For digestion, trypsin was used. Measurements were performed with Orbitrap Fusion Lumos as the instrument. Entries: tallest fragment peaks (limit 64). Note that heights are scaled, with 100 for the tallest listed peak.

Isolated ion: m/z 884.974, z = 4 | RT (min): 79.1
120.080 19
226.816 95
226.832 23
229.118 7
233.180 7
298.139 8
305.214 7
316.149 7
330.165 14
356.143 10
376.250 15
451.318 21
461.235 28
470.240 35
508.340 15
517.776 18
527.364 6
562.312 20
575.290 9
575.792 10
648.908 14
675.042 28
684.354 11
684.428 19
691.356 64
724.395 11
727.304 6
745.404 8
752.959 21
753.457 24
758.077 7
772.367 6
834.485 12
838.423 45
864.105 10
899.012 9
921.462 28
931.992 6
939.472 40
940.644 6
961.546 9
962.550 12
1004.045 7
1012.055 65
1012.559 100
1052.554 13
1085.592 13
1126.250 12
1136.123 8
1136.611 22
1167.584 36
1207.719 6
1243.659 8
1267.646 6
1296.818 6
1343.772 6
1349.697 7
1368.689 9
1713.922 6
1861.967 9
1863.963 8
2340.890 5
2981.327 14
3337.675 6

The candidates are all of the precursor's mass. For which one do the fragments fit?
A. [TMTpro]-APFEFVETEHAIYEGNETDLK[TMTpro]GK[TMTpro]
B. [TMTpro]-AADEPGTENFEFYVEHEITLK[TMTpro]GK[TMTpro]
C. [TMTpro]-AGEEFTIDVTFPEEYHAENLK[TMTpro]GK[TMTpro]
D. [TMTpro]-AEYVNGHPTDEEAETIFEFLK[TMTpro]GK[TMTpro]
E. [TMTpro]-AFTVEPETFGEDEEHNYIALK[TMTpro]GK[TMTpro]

C, [TMTpro]-AGEEFTIDVTFPEEYHAENLK[TMTpro]GK[TMTpro].

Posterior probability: 99%
Marked peaks:
- y1, 451.318
- y2, 508.340
- y3, 940.644
- y4^2, 527.364
- y6, 1296.818
- y6^2, 648.908
- y7^2, 684.428
- y8^2, 752.959
- y9^2, 834.485
- y10^2, 899.012
- y12^2, 1012.055
- y12^3, 675.042
- y13^2, 1085.592
- y14^2, 1136.123
- b1, 376.250
- b3, 562.312
- b4, 691.356
- b5, 838.423
- b6, 939.472
- b7, 1052.554
- b8, 1167.584
- b6-H2O, 921.462
- b10-H2O, 1349.697
- int ID, 229.118
- int DVT-H2O, 298.139
- int DVT, 316.149
- int TID, 330.165
- int PEE, 356.143
- int PEEYHA, 727.304
- imm(F), 120.080
- intact tag, 305.214
- y8^2+i, 753.457
- y12^2+i, 1012.559